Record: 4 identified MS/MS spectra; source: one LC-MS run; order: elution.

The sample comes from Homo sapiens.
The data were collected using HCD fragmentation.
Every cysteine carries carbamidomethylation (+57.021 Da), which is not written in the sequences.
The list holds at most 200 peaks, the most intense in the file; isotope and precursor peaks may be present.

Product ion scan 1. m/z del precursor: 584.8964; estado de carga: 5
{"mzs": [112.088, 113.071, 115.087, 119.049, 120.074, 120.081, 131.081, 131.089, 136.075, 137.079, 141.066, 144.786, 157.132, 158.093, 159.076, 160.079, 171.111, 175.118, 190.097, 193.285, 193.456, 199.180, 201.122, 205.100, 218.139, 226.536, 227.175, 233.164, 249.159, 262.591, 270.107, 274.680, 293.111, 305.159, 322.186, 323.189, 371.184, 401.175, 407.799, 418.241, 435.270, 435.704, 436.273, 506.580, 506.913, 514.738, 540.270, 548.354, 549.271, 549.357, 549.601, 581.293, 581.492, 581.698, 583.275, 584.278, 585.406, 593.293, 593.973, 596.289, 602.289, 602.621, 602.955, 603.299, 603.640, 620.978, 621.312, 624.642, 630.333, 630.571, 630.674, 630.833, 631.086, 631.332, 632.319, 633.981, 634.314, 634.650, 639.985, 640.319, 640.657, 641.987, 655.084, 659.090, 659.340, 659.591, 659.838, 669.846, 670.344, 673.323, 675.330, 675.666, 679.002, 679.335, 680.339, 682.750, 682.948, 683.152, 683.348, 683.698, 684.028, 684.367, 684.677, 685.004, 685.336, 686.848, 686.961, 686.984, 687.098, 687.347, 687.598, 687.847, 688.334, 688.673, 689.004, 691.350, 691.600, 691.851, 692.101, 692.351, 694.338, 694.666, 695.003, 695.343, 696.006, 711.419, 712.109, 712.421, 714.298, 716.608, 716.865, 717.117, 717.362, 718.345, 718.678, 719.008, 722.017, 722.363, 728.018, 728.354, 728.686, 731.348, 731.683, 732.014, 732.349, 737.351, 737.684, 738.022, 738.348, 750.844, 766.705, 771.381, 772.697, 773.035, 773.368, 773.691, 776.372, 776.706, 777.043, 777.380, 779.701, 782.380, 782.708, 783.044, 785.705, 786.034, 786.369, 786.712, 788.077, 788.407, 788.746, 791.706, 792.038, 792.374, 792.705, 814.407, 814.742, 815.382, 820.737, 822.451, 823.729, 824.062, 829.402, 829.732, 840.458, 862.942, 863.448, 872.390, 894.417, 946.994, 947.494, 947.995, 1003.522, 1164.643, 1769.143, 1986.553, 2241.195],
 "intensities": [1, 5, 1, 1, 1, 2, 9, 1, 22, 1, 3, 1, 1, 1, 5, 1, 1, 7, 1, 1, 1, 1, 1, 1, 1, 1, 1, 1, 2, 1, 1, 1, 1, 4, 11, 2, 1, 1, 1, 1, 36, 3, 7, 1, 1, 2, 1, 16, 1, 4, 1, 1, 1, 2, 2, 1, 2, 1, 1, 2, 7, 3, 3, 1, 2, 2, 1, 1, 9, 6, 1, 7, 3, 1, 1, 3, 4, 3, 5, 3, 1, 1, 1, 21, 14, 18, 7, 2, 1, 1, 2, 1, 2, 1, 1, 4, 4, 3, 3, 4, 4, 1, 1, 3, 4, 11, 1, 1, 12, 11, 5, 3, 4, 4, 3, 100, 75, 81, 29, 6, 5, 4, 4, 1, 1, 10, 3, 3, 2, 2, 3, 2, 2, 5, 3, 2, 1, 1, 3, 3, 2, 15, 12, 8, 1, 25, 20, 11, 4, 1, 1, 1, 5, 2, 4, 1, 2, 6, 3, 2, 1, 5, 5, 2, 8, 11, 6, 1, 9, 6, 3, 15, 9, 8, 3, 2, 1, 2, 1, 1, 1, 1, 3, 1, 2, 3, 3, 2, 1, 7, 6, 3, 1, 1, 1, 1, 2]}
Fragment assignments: 175.118 y1+ +R, 322.186 y2+ +F, 435.270 y3+ +I, 218.139 y3++, 548.354 y4+ +I, 274.680 y4++, 711.419 y5+ +Y, 840.458 y6+ +E, 1003.522 y7+ +Y, 862.942 y13++, 946.994 y15++ +PA, 683.698 y16+++ +R, 788.077 y19+++ +PTD, 159.076 b2+ +GT, 514.738 b9++, 602.289 b16+++, 639.985 b17+++ +I, 694.338 b18+++ +Y, 737.351 b19+++ +E, 791.706 b20+++ +Y, 829.402 b21+++ +I, 158.093 y1-NH3+, 305.159 y2-NH3+, 418.241 y3-NH3+, 822.451 y6-H2O+, 141.066 b2-H2O+, 270.107 b3-H2O+, 894.417 b16-NH3++, 131.081 a2+, 581.293 precursor-H2O^5, 581.492 precursor-NH3^5, 401.175 int(EDR), 112.088 imm. R-NH3, 120.081 imm. F, 136.075 imm. Y, 137.079 imm. Y isotope, 160.079 b2+ isotope, 323.189 y2+ isotope, 436.273 y3+ isotope, 549.357 y4+ isotope, 581.698 precursor-NH3^5 isotope, 602.621 b16+++ isotope, 602.955 b16+++ 2nd isotope, 640.319 b17+++ isotope, 640.657 b17+++ 2nd isotope, 684.028 y16+++ isotope, 684.367 y16+++ 2nd isotope, 694.666 b18+++ isotope, 695.003 b18+++ 2nd isotope, 695.343 b18+++ 3rd isotope, 712.421 y5+ isotope, 737.684 b19+++ isotope, 738.022 b19+++ 2nd isotope, 788.407 y19+++ isotope, 788.746 y19+++ 2nd isotope, 792.038 b20+++ isotope, 792.374 b20+++ 2nd isotope, 792.705 b20+++ 3rd isotope, 829.732 b21+++ isotope, 863.448 y13++ isotope, 947.494 y15++ isotope, 947.995 y15++ 2nd isotope
Suggested sequence: GTEDRPTDRPAPPREEIYEYIIFR
ID confidence: 99%
Could also be: none
Monoisotopic mass: 2919.4515 Da; Organism: Homo sapiens; Order taken from the database: G1-T2, E3-R5, P6-D8, P10-A11, P12-E16

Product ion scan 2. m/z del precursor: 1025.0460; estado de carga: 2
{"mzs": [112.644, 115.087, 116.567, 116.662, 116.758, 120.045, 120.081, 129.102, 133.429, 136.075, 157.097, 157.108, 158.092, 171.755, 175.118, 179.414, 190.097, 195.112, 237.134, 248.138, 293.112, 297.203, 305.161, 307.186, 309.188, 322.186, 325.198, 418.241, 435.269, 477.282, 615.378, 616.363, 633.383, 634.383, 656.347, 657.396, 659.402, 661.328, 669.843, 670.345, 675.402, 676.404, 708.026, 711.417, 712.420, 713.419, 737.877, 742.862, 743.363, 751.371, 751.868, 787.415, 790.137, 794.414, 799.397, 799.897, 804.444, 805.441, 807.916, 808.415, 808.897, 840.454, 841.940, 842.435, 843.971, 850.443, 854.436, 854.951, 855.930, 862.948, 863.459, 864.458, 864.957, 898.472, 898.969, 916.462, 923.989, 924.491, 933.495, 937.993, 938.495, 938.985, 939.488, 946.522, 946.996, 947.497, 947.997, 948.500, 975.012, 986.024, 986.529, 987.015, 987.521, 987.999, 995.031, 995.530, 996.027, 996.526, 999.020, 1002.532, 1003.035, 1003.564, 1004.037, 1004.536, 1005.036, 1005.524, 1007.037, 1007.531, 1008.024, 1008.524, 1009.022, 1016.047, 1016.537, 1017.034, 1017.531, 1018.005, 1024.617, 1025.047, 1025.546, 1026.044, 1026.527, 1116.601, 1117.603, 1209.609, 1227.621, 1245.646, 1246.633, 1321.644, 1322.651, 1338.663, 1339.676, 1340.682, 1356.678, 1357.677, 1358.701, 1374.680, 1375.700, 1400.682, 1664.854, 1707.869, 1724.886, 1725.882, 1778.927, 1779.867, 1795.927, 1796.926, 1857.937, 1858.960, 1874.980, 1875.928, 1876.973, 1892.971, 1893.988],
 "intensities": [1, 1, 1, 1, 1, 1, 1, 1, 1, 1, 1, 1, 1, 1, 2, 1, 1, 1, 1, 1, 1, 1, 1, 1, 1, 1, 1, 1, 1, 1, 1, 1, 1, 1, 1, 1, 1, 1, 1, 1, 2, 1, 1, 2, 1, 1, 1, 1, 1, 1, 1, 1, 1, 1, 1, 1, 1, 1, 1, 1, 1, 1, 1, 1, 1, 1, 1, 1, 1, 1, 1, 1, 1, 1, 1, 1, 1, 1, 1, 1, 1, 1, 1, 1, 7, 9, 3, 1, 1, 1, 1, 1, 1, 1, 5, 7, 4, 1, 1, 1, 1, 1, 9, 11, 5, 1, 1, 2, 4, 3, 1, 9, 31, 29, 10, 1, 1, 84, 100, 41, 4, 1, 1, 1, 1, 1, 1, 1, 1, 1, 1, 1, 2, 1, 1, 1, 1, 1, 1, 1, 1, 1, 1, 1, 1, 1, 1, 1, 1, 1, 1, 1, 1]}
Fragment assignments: 175.118 y1+ +R, 322.186 y2+ +F, 435.269 y3+ +I, 711.417 y5+ +YI, 840.454 y6+ +E, 1116.601 y8+ +IY, 1245.646 y9+ +E, 1374.680 y10+ +E, 1724.886 y13+ +PPR, 862.948 y13++, 1795.927 y14+ +A, 898.472 y14++, 1892.971 y15+ +P, 946.996 y15++, 325.198 b3+ +RPA, 675.402 b6+ +PPR, 804.444 b7+ +E, 933.495 b8+ +E, 1338.663 b11+ +IYE, 669.843 b11++, 751.371 b12++ +Y, 807.916 b13++ +I, 864.458 b14++ +I, 1874.980 b15+ +F, 937.993 b15++, 157.108 y1-H2O+, 158.092 y1-NH3+, 305.161 y2-NH3+, 418.241 y3-NH3+, 1227.621 y9-H2O+, 1356.678 y10-H2O+, 1707.869 y13-NH3+, 854.436 y13-NH3++, 1778.927 y14-NH3+, 1875.928 y15-NH3+, 237.134 b2-NH3+, 307.186 b3-H2O+, 657.396 b6-H2O+, 787.415 b7-NH3+, 916.462 b8-NH3+, 1321.644 b11-NH3+, 661.328 b11-NH3++, 742.862 b12-NH3++, 799.397 b13-NH3++, 855.930 b14-NH3++, 1857.937 b15-NH3+, 297.203 a3+, 1016.047 precursor-H2O++, 1016.537 precursor-NH3++, 1025.047 precursor++, 195.112 int(PP), 293.112 int(YE), 120.081 imm. F, 136.075 imm. Y, 670.345 b11++ isotope, 676.404 b6+ isotope, 712.420 y5+ isotope, 713.419 y5+ 2nd isotope, 743.363 b12-NH3++ isotope, 751.868 b12++ isotope, 799.897 b13-NH3++ isotope, 805.441 b7+ isotope, 808.415 b13++ isotope, 864.957 b14++ isotope, 898.969 y14++ isotope, 938.495 b15++ isotope, 947.497 y15++ isotope, 947.997 y15++ 2nd isotope, 948.500 y15++ 3rd isotope, 1017.034 precursor-NH3++ isotope, 1017.531 precursor-NH3++ 2nd isotope, 1025.546 precursor++ isotope, 1026.044 precursor++ 2nd isotope, 1117.603 y8+ isotope, 1322.651 b11-NH3+ isotope, 1339.676 b11+ isotope, 1340.682 b11+ 2nd isotope, 1357.677 y10-H2O+ isotope, 1725.882 y13+ isotope, 1796.926 y14+ isotope, 1893.988 y15+ isotope
Suggested sequence: RPAPPREEIYEYIIFR
ID confidence: 99%
Could also be: none
Monoisotopic mass: 2048.0843 Da; Organism: Homo sapiens; Order taken from the database: P4-R6, I9-Y10

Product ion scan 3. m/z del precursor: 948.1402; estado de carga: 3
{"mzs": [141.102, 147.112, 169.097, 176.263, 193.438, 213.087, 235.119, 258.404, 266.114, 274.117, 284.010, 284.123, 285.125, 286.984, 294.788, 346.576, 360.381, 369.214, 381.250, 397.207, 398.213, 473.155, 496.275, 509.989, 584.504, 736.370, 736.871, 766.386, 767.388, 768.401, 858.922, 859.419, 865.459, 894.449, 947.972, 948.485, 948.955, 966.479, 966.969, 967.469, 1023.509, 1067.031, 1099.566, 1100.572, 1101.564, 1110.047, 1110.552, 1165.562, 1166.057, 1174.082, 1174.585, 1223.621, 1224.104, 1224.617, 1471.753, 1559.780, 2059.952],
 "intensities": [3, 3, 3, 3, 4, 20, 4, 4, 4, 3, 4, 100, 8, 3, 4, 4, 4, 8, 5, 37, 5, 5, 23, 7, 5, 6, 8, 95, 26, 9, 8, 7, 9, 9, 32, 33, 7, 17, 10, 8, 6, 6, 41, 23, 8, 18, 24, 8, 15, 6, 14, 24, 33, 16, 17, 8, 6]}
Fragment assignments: 766.386 y6+, 865.459 y7+ +V, 1099.566 y9+ +PH, 1471.753 y12+ +PFQ, 736.370 y12++, 858.922 y15++ +SAS, 894.449 y16++ +A, 966.479 y18++ +GS, 1110.047 y21++ +SSL, 1174.082 y22++ +Q, 1223.621 y23++ +V, 213.087 b2+ +DP, 284.123 b3+ +A, 397.207 b4+ +I, 496.275 b5+ +V, 1165.562 y22-NH3++, 266.114 b3-H2O+, 369.214 a4+, 141.102 int(PA-CO), 169.097 int(PA), 235.119 int(PH), 381.250 int(PAIV), 285.125 b3+ isotope, 398.213 b4+ isotope, 736.871 y12++ isotope, 767.388 y6+ isotope, 859.419 y15++ isotope, 1100.572 y9+ isotope, 1110.552 y21++ isotope, 1166.057 y22-NH3++ isotope, 1174.585 y22++ isotope
Suggested sequence: DPAIVQSSLGSASASPFQPHVPYSPFR
ID confidence: 90%
Could also be: none
Monoisotopic mass: 2841.4086 Da; Organism: Homo sapiens; Order taken from the database: D1-P2, S7-L9, G10-S11, S13-S15, P16-Q18, P19-H20, P22-R27

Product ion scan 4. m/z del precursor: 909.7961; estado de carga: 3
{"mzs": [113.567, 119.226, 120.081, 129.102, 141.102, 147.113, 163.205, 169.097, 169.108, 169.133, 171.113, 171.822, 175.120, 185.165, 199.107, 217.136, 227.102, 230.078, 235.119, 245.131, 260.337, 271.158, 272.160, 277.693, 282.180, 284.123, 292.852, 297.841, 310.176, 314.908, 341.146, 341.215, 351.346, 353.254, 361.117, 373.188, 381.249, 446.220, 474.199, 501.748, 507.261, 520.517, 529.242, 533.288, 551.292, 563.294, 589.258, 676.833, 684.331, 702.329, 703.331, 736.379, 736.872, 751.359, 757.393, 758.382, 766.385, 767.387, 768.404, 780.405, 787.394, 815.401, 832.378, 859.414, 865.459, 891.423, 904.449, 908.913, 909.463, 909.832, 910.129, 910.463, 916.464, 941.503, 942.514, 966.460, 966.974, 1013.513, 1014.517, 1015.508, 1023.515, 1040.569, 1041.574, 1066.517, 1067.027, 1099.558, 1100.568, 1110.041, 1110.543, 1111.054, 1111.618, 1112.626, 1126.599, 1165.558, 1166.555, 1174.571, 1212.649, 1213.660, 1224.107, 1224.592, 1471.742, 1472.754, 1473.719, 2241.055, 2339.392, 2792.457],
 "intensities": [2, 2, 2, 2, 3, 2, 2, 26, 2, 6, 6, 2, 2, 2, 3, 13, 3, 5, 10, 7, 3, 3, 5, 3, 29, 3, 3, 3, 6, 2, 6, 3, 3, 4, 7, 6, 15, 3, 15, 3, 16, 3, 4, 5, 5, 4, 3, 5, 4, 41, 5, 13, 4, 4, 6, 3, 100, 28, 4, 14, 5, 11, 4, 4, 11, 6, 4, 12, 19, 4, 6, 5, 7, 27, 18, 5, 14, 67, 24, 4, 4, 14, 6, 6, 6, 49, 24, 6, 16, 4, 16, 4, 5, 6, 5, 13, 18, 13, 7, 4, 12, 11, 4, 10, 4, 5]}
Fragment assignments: 175.120 y1+ +R, 766.385 y6+, 865.459 y7+ +V, 1099.558 y9+ +PH, 1471.742 y12+ +PFQ, 736.379 y12++, 815.401 y14++ +AS, 966.460 y18++, 1066.517 y20++ +SL, 1110.041 y21++ +S, 169.097 b2+ +PA, 282.180 b3+ +I, 381.249 b4+ +V, 245.131 y4-NH3++, 1165.558 y22-NH3++, 141.102 a2+, 353.254 a4+, 341.215 int(IVQ), 373.188 int(PFQ), 120.081 imm. F, 767.387 y6+ isotope, 1067.027 y20++ isotope, 1100.568 y9+ isotope, 1472.754 y12+ isotope
Suggested sequence: PAIVQSSLGSASASPFQPHVPYSPFR
ID confidence: 90%
Could also be: none
Monoisotopic mass: 2726.3816 Da; Organism: Homo sapiens; Order taken from the database: P1-A2, S7-L8, G9-S12, A13-S14, P15-Q17, P18-H19, P21-F25